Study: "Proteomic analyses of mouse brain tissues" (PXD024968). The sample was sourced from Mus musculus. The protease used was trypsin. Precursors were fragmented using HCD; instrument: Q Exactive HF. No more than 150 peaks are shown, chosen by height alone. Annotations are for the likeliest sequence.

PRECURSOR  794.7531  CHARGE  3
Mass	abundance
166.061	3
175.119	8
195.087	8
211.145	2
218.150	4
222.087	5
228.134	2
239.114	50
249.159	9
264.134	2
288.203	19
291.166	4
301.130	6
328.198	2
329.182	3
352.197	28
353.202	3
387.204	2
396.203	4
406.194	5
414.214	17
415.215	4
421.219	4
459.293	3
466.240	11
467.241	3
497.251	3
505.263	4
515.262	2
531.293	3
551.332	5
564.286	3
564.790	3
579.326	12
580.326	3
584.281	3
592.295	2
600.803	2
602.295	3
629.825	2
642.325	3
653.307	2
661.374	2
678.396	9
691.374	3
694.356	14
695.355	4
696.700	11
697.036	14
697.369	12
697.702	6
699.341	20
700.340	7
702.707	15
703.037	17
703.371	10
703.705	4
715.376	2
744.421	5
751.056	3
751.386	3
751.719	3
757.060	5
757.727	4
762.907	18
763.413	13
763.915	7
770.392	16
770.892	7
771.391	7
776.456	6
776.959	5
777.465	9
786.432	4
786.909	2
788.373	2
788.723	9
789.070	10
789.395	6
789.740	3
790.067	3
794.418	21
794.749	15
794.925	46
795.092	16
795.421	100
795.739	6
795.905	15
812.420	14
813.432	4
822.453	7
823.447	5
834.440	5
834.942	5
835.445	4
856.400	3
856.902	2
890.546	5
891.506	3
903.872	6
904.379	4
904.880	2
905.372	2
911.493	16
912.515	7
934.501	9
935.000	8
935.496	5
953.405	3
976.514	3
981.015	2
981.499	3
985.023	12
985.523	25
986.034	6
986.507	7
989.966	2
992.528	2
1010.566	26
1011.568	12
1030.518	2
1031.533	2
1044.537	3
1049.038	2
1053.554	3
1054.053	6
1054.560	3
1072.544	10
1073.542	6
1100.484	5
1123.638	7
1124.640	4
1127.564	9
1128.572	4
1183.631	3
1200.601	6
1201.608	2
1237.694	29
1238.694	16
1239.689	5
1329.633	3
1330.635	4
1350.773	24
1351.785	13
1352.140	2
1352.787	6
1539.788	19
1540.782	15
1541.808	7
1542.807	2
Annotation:
  175.119 y1 +R
  288.203 y2 +L
  531.293 y4 +NE
  694.356 y5 +Y
  822.453 y6 +K
  985.523 y7 +Y
  1072.544 y8 +S
  1200.601 y9 +Q
  600.803 y9²⁺
  1329.633 y10 +E
  1539.788 y12 +PL
  770.392 y12²⁺
  834.440 y13²⁺ +K
  934.501 y15²⁺ +SI
  985.023 y16²⁺ +T
  1053.554 y17²⁺ +H
  702.707 y17³⁺
  757.060 y18³⁺ +Y
  414.214 b3 +IYH
  515.262 b4 +T
  602.295 b5 +S
  715.376 b6 +I
  592.295 y9-NH3²⁺
  976.514 y16-NH3²⁺
  1044.537 y17-H2O²⁺
  396.203 b3-H2O
  497.251 b4-H2O
  584.281 b5-H2O
  249.159 a2
  789.070 precursor-NH3³⁺
  794.749 precursor³⁺
  415.215 b3+i
  695.355 y5+i
  703.037 y17³⁺+i
  703.371 y17³⁺+2i
  703.705 y17³⁺+3i
  770.892 y12²⁺+i
  771.391 y12²⁺+2i
  834.942 y13²⁺+i
  835.445 y13²⁺+2i
  935.000 y15²⁺+i
  935.496 y15²⁺+2i
  1054.053 y17²⁺+i
  1054.560 y17²⁺+2i
  1073.542 y8+i
  1201.608 y9+i
  1330.635 y10+i
  1540.782 y12+i
Proposed peptides:
1. IYHTSIKPLEQSYKYNELR: secure, 99%
Formula: C109H168N28O32; Explained intensity: 30%; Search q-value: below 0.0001; Organism: Mus musculus; Order not shown by the fragments: P8-L9, N16-E17